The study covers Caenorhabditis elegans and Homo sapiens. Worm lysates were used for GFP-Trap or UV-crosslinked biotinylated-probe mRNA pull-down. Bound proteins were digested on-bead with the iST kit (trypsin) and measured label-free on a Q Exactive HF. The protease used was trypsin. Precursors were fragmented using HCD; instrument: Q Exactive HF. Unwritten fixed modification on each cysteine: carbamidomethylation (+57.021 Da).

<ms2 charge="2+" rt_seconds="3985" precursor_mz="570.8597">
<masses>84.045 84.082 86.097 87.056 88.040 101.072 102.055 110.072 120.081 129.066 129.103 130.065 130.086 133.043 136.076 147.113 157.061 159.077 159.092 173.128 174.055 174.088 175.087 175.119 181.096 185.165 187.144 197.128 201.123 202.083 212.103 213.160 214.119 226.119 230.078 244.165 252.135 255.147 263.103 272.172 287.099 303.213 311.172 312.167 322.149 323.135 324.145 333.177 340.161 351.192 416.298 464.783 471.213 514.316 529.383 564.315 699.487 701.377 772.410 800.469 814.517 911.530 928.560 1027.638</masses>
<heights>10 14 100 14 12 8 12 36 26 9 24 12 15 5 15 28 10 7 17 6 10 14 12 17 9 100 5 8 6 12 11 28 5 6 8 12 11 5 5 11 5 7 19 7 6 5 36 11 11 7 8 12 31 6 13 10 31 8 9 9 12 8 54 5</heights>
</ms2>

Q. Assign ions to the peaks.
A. 185.165 (a2) | 86.097 (imm(L/I)) | 928.560 (y8) | 699.487 (y6) | 147.113 (y1) | 213.160 (b2) | 129.103 (y1-H2O) | 130.086 (y1-NH3) | 87.056 (imm(N)) | 84.082 (imm(K-NH3)) | 529.383 (y4) | 464.783 (y8 2+) | 814.517 (y7) | 202.083 (internal ND-CO) | 88.040 (imm(D)) | 230.078 (internal ND) | 416.298 (y3) | 911.530 (y8-NH3) | 303.213 (y2) | 514.316 (y9 2+) | 287.099 (internal NDG) | 214.119 (internal VN)

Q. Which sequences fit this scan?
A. LVNDGLIIRK (confidence 99%)